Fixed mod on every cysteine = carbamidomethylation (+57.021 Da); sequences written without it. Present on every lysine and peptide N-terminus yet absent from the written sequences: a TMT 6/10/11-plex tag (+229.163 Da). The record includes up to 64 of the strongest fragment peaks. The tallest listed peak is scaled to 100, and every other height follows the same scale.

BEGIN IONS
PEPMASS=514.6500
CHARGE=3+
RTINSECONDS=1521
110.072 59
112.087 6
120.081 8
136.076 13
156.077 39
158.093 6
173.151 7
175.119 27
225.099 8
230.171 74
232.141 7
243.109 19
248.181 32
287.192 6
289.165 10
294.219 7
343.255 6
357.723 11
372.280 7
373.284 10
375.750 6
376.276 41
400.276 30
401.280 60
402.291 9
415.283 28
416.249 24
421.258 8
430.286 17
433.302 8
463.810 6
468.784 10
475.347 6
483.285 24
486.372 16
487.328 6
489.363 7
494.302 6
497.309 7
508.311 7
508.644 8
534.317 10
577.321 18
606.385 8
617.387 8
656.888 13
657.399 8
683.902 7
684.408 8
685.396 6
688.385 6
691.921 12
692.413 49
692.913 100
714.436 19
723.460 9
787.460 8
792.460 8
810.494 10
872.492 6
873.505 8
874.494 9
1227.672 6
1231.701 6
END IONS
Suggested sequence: YKGEMVK - 90%
Modifications: only the fixed ones
Elemental formula: C62[13C]12H123N12[15N]3O17S
Error: +1.7 ppm
Bonds covered: 4 of 6
Protein: mRNA (2'-O-methyladenosine-N(6)-)-methyltransferase (Pcif1, A6JXC6)
Species: Rattus norvegicus
Precursor neutral mass: 1540.928 Da
Order not fixed by the main ion series: Y1-K2, G3-E4
Explained peaks: 136.076 is immonium Y | 230.171 is tag ion | 375.750 is b2++ | 376.276 is y1+ | 468.784 is b4++ | 475.347 is y2+ | 508.644 is precursor-H2O+++ | 606.385 is y3+ | 792.460 is y5+

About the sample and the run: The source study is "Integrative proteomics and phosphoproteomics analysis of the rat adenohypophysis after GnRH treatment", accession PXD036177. The origin of the sample is Rattus norvegicus. Experimental condition: material: adenohypophysis; multiplexed conditions: negative control and GnRH (gonadorelin) treated. The digesting enzyme was trypsin. The spectra come from Q Exactive HF, and fragmentation was by HCD.